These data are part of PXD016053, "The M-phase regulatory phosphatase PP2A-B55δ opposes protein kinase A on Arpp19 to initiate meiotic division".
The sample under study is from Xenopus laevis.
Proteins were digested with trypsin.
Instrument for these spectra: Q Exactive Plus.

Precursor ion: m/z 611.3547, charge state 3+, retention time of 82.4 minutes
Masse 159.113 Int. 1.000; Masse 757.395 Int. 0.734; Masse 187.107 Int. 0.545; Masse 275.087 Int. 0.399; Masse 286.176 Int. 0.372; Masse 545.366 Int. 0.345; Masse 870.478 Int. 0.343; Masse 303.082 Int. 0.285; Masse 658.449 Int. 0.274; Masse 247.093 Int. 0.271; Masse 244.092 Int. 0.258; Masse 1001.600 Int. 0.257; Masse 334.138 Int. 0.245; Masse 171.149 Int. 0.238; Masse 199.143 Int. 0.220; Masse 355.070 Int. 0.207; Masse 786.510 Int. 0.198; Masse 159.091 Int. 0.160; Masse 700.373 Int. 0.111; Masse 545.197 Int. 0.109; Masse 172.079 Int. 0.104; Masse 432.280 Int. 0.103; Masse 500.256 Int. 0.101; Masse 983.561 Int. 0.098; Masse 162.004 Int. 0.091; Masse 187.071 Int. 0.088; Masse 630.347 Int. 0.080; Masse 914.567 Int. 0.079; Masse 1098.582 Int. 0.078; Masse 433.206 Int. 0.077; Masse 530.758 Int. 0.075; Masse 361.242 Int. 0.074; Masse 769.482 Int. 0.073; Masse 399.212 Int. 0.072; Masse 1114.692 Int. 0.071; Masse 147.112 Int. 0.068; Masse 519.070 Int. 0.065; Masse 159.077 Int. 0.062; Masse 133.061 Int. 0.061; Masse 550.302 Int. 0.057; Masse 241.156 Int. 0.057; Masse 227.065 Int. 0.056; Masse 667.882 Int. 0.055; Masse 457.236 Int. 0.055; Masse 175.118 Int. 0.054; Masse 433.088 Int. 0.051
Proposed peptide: SVVVFDALSQQILATLK [0.99]
Precursor mass error: -1.8 ppm
Share of listed intensity explained: 53%
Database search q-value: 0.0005
Observed mass: 1831.042 Da
Order not shown by the fragments: S1-V2, V4-A7, T15-L16
Matched peaks:
147.112 y1
159.077 int DA-CO
159.113 a2
171.149 int VV-CO
187.071 int DA
187.107 b2
199.143 int VV
286.176 b3
334.138 int FDA
361.242 y3
432.280 y4
433.206 int VFDA
545.366 y5
658.449 y6
700.373 b7-H2O
769.482 y7-NH3
786.510 y7
914.567 y8
1001.600 y9
1114.692 y10